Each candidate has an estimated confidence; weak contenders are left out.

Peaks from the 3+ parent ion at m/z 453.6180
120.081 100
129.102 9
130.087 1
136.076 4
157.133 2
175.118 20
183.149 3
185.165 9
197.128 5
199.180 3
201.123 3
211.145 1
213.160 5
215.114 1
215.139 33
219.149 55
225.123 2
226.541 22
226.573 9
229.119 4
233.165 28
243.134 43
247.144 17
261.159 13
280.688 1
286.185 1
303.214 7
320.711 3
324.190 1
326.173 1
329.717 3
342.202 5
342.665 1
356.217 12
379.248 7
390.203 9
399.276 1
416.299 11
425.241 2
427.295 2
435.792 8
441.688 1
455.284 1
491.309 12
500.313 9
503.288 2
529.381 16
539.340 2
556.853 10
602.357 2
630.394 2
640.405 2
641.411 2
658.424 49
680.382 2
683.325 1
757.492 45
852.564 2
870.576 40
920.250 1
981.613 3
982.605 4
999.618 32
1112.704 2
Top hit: VFLELVELLKR, probability 99%
Modifications: none | Elemental formula: C65H111N15O16 | Monoisotopic mass: 1357.8333 Da | Intensity explained: 88% | Cleavages seen: 10 of 10 | Source protein: DNA polymerase III PolC-type (polC, H9UEM6) | Neutral mass: 1357.832 Da | Order taken from the database: none
Interpreted peaks: 120.08 = imm(F), 219.15 = a2, 658.42 = y5, 757.49 = y6, 243.13 = internal-LE, 870.58 = y7, 215.14 = internal-LE-28, 999.62 = y8, 233.17 = internal-FL-28, 175.12 = y1, 247.14 = b2, 529.38 = y4, 261.16 = internal-FL, 491.31 = y8-18(2+), 356.22 = internal-LEL, 416.30 = y3, 556.85 = y9(2+), 500.31 = y8(2+), 185.17 = internal-LV-28, 390.20 = internal-FLE, 435.79 = y7(2+), 379.25 = y6(2+), 303.21 = y2, 213.16 = internal-LV, 342.20 = internal-ELV, 229.12 = internal-VE, 320.71 = y5-18(2+), 981.61 = y8-18, 329.72 = y5(2+), 201.12 = internal-VE-28, 503.29 = internal-FLEL, 630.39 = y10(2+), 225.12 = internal-LE-18, 1112.70 = y9, 852.56 = y7-18, 602.36 = b5, 455.28 = internal-LELV, 324.19 = internal-ELV-18, 286.19 = y2-17

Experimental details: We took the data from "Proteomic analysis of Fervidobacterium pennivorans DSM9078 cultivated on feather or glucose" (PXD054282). The sample was obtained from Fervidobacterium pennivorans DSM 9078. Sample conditions: strain: DSM 9078; genome: CP003260. Proteolysis: trypsin. The spectra were recorded on Orbitrap Exploris 480.